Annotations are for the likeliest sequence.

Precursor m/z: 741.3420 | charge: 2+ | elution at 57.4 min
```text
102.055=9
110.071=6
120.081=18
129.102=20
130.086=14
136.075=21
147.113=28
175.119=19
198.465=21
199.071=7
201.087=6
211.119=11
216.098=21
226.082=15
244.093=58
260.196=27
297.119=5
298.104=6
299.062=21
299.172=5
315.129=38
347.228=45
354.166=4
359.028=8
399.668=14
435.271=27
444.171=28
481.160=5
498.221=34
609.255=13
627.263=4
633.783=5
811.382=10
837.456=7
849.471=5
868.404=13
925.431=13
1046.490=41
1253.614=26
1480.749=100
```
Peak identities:
| m/z | ion |
|---|---|
| 102.055 | E immonium |
| 129.102 | y_1-H2O |
| 130.086 | y_1-NH3 |
| 147.113 | y_1 |
| 201.087 | int(EA) |
| 216.098 | a_2 |
| 226.082 | b_2-H2O |
| 244.093 | b_2 |
| 260.196 | y_2 |
| 297.119 | b_3-H2O |
| 298.104 | b_3-NH3 |
| 299.172 | int(IGGA) |
| 315.129 | b_3 |
| 347.228 | y_3 |
| 444.171 | b_4 |
| 481.160 | int(LEC[+47.9847]S) |
| 498.221 | y_4 |
| 609.255 | y_5-H2O |
| 627.263 | y_5 |
| 811.382 | y_7 |
| 868.404 | y_8 |
| 925.431 | y_9 |
Potential peptides: {"NEAEIGGALEC[+47.9847]SLK": "highly likely, 90%"}
Formula: C59H100N16O26S; Theoretical neutral mass: 1480.6715 Da; Precursor mass error: -1.4 ppm; Share of listed intensity explained: 54%; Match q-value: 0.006; Measured neutral mass: 1480.669 Da; Stretches of unproven order: N1-E2, A8-L9

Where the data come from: This sample is of Schistosoma mansoni origin. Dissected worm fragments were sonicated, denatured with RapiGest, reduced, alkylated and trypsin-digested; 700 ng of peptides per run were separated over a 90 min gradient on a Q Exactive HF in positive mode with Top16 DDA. Conditions of this sample: material: esophageal fragment of adult worm; time: adult, 45 days after mouse infection. Peptides were produced with trypsin as the protease. Mass spectrometer: Q Exactive HF.